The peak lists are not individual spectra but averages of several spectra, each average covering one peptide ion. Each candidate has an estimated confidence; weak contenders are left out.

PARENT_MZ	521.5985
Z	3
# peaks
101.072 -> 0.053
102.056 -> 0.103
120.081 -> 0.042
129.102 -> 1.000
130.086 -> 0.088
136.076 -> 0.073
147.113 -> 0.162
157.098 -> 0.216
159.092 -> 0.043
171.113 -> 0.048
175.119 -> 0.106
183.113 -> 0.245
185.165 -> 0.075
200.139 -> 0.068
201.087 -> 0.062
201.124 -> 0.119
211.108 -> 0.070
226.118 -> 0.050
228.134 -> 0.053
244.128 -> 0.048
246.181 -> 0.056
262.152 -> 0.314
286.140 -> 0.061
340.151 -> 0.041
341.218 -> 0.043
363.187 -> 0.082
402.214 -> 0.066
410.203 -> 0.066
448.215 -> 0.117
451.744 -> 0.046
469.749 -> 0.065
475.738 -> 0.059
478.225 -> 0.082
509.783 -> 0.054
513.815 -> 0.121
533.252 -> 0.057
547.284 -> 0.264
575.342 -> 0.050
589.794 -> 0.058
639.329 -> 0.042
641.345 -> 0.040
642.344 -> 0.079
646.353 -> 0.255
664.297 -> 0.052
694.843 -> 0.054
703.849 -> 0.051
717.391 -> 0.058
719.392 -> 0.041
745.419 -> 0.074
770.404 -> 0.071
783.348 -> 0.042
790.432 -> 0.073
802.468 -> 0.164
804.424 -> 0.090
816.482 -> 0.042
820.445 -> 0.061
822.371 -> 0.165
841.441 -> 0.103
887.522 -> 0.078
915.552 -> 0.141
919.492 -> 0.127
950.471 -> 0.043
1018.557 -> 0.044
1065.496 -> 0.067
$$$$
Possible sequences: {"GVEVIDKGTWSSER": "99%"}
PTMs: none | Elemental formula: C67H107N19O24 | Explained intensity: 34% | Bonds covered: 8 of 13 | Order not fixed by the main ion series: G1-V2, G8-W10, S11-E13
Peak identities:
175.12  y1
478.23  y4
822.37  y7
950.47  y8
475.74  y8++
1065.50  y9
533.25  y9++
589.79  y10++
639.33  y11++
703.85  y12++
157.10  b2
286.14  b3
694.84  b13++
129.10  a2
102.06  Imm-E
159.09  Imm-W

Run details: Species sampled: Escherichia coli. Peptides were fragmented with HCD.